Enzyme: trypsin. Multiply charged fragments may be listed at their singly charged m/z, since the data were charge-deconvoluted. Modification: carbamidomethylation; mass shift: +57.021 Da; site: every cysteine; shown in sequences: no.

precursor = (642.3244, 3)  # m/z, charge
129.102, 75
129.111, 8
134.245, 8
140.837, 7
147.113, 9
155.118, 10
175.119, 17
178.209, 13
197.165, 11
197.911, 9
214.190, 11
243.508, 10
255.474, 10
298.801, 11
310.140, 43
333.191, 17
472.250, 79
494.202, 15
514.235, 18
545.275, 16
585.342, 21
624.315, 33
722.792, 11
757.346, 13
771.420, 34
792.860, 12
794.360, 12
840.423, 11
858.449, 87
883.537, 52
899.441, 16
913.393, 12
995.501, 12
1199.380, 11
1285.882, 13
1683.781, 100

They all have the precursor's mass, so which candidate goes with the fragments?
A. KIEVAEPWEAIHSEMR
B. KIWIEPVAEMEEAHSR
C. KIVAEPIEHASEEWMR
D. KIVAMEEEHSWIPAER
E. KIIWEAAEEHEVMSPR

D, peptide KIVAMEEEHSWIPAER. Per candidate, the matched b and y ions number 2 for A, 2 for B, 4 for C, 9 for D and 2 for E.

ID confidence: firm
Assignments:
y1	175.119
a2	214.190
y4	472.250
y5	585.342
y12++	757.346
y6	771.420
y13++	792.860
y7-H2O	840.423
y7	858.449
y8	995.501
y14	1683.781